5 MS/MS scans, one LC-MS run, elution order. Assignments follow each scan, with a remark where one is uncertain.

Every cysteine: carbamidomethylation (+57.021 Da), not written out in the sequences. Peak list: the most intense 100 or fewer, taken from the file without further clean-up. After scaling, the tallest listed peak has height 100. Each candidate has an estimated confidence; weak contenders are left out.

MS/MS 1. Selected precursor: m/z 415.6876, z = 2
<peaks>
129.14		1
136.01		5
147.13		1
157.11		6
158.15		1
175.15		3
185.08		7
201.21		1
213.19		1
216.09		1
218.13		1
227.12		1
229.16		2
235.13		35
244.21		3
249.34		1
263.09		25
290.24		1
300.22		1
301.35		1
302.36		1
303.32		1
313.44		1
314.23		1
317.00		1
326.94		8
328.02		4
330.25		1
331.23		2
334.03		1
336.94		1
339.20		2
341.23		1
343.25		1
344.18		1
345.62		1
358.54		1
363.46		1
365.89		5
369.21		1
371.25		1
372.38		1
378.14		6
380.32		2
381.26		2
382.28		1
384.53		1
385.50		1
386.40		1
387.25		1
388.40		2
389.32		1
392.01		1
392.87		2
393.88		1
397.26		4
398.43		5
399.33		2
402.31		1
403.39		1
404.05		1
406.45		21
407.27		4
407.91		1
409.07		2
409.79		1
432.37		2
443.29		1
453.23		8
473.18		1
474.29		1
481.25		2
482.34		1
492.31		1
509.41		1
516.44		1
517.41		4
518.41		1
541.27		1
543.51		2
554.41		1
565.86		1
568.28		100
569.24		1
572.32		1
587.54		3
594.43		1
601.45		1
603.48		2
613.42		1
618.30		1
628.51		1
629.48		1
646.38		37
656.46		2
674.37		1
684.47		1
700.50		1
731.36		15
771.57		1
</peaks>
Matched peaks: -
Candidates: none found

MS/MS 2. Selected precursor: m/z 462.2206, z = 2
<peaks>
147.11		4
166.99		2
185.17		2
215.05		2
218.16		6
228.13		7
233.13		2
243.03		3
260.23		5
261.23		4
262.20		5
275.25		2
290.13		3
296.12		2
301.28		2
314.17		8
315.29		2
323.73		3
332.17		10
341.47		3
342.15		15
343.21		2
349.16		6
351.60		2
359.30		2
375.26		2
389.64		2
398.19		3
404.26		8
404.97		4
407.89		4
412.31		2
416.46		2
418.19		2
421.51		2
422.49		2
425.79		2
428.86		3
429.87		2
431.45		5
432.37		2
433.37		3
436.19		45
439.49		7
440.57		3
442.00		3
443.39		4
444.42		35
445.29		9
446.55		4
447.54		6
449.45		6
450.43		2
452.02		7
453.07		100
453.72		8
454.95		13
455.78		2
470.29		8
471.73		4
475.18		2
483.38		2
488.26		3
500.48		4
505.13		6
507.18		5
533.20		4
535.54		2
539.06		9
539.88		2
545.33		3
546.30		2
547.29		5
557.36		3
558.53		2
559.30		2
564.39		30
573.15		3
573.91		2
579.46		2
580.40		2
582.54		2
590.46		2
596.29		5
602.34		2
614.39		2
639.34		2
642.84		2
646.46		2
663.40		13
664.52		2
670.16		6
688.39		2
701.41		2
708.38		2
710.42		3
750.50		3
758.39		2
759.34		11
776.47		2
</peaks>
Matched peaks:
ion	m/z
y1 +K	147.11
y2 +A	218.16
y3 +M	349.16
y4 +S	436.19
y5 +Q	564.39
y6 +V	663.40
b4	488.26
b2-H2O	243.03
b3-H2O	342.15
b4-H2O	470.29
b7-H2O	759.34
a3 or y3-NH3	332.17
precursor-H2O 2+	453.07
y6 isotope	664.52
Candidates:
#1 EMVQSMAK (0.98)
Calculated monoisotopic mass: 922.4252 Da; Mass error: +1.5 ppm; Backbone bonds with an ion: 6 of 7; Source protein: Bifunctional malic/malolactic enzyme (ytsJ, O34962); Stretches of unproven order: E1-M2

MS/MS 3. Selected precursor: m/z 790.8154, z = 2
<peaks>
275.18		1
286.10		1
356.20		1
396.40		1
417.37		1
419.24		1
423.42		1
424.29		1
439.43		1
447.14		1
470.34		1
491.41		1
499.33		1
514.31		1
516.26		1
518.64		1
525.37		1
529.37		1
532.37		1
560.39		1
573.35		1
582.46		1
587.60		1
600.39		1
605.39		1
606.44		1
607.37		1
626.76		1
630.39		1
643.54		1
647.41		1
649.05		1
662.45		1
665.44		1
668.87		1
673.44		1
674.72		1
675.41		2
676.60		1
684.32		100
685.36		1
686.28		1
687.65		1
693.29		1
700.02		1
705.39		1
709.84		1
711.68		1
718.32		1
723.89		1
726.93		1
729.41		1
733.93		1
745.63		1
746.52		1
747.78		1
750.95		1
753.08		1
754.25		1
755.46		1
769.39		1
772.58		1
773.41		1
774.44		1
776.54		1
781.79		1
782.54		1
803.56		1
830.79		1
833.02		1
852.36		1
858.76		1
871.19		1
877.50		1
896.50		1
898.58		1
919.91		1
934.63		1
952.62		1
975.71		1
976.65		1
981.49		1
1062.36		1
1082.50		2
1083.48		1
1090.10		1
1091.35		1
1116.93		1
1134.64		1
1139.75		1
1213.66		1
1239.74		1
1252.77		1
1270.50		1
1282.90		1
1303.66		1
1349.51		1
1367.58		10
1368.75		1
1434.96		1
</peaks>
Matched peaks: -
Candidates: no confident match

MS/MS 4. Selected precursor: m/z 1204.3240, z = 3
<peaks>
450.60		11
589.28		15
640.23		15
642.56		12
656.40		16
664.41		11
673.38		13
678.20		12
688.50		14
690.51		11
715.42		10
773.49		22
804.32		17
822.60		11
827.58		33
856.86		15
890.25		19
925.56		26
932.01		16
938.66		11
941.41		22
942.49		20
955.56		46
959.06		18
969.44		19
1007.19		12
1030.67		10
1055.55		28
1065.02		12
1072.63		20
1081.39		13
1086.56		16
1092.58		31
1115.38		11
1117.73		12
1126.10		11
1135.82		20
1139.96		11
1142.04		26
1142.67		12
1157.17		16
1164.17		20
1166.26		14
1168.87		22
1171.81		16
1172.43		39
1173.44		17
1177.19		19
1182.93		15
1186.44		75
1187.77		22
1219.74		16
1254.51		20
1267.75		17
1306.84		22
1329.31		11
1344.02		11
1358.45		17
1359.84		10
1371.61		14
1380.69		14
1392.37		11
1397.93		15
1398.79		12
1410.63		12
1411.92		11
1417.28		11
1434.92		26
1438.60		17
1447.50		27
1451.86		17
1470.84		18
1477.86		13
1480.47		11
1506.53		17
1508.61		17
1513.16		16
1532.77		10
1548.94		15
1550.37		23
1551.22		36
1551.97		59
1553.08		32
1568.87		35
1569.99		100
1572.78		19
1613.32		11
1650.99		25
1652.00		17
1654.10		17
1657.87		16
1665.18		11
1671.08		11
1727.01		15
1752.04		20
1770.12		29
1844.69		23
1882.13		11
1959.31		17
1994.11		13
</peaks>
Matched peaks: -
Candidates: no confident match

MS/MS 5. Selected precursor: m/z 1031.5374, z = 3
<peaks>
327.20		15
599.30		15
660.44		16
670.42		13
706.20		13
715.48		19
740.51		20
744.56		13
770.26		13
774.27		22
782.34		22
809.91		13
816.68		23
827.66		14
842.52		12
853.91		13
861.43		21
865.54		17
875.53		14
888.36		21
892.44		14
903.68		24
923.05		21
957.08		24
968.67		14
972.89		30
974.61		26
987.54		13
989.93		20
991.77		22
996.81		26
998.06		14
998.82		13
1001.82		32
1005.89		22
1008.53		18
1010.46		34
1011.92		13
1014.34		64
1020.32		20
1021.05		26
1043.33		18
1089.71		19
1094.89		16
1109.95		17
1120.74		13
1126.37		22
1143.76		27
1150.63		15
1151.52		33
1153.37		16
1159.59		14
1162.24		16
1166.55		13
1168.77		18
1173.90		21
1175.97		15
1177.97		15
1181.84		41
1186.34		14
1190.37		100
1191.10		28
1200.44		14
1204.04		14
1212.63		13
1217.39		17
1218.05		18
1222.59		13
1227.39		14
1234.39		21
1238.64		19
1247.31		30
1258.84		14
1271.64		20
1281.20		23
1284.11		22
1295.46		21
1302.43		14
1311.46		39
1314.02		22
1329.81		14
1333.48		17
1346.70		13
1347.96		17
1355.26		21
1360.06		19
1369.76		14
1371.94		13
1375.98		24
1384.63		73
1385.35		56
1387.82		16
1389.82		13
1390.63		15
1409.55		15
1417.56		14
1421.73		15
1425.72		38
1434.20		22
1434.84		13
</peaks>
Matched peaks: -
Candidates: no peptide assigned

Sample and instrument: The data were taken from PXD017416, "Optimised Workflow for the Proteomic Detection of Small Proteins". Organism(s): Bacillus subtilis subsp. subtilis str. 168. Recorded for this sample: strain: 168 trp+; material: cells; extract: trypsin digest; method: LTQ Orbitrap Elite, CID. Peptides were generated by digestion with trypsin. Fragmented by CID. Low-resolution MS/MS; allow 0.5 m/z on fragment masses.